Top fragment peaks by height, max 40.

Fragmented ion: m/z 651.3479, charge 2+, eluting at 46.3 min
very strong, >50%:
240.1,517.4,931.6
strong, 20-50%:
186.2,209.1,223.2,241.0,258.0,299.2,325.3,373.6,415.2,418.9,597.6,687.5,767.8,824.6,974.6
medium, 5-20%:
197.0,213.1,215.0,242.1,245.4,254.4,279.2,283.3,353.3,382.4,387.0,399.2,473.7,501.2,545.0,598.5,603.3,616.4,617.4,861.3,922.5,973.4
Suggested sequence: EQIPFAVVGADR
Confidence: highly likely, 90%
Elemental formula: C58H92N16O18
Calculated mass: 1300.6776 Da
Precursor error: +2.8 ppm
Share of listed intensity explained: 33%
Cleavages seen: 5 of 11
Source protein: Septin-9 (Septin12, A0A2R8VJU7)
Taxon: Mus musculus
Neutral mass: 1300.681 Da
Assigned peaks: 517.4 [y5] | 240.1 [b2-H2O] | 931.6 [y9] | 258.0 [b2] | 687.5 [y7] | 616.4 [y6] | 353.3 [b3-H2O]

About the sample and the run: Taxonomy: Mus musculus. The study asks how loss of protamine 2 causes secondary sperm defects in mice. Epididymal sperm proteomes of Prm2-deficient, heterozygous and wild-type males were compared by label-free quantitative proteomics. Protein digestion was performed with trypsin. Instrument: LTQ Orbitrap Elite; fragmentation: CID. Fragment m/z values are accurate only to about 0.5.